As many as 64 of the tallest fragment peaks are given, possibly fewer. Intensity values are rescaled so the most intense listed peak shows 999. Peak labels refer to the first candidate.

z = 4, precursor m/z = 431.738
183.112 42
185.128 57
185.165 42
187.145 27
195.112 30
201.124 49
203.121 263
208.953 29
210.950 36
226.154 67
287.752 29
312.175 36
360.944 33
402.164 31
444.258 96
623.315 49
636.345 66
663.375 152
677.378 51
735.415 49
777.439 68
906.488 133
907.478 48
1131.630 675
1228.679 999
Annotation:
777.44,y6
906.49,y7 +E
1131.63,y9 +PK
1228.68,y10 +P
663.38,y11^2 +P
203.12,a2
195.11,int(PP)
226.15,int(PK)
Peptide call: VMPAPPPKENAW[Trp->Kynurenin]VKR (0.35)
Measured neutral mass: 1722.923 Da

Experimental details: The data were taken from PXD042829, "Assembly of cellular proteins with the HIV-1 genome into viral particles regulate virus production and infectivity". Material from Homo sapiens was analysed. Conditions of this sample: strain: SupT1; material: Flag immunoprecipitate from cell lysate. Digestion: trypsin. Tandem mass spectra were obtained on Q Exactive. The peak lists were processed by MaxQuant, which moves fragments of known charge to their 1+ m/z.